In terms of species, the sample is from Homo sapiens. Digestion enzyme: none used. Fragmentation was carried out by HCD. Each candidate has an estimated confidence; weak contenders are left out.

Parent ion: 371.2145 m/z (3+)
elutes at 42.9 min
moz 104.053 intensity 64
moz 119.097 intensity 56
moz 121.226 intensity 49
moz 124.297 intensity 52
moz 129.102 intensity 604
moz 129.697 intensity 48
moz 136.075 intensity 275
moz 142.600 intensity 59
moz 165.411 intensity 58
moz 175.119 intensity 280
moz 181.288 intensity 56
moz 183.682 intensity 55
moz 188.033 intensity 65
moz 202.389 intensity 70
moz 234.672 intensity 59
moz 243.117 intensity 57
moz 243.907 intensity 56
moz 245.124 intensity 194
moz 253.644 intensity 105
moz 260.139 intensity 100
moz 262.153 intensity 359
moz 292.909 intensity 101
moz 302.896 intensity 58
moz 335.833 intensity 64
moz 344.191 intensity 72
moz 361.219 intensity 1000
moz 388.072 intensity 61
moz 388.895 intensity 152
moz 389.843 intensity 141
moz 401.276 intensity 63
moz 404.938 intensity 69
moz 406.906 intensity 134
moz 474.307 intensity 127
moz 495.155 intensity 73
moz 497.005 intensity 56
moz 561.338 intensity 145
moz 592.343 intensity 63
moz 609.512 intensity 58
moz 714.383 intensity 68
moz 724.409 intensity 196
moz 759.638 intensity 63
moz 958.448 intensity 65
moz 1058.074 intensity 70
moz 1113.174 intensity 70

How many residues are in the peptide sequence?
Length: 9 residues.

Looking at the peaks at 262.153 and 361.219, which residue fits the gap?
Gap of 99.066 observed, consistent with residue mass 99.068 for valine (V).

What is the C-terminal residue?
Arginine, written R.

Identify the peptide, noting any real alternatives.
KMKYSIVSR
Confidence: firm, 99%
Close rivals: n/a

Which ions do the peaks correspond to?
mz,ion
104.053,immonium M
136.075,immonium Y
175.119,y1
243.117,b2-NH3
245.124,y2-NH3
260.139,b2
262.153,y2
344.191,y3-NH3
361.219,y3
474.307,y4
561.338,y5
724.409,y6

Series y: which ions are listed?
y1, y2, y3, y4, y5 and y6.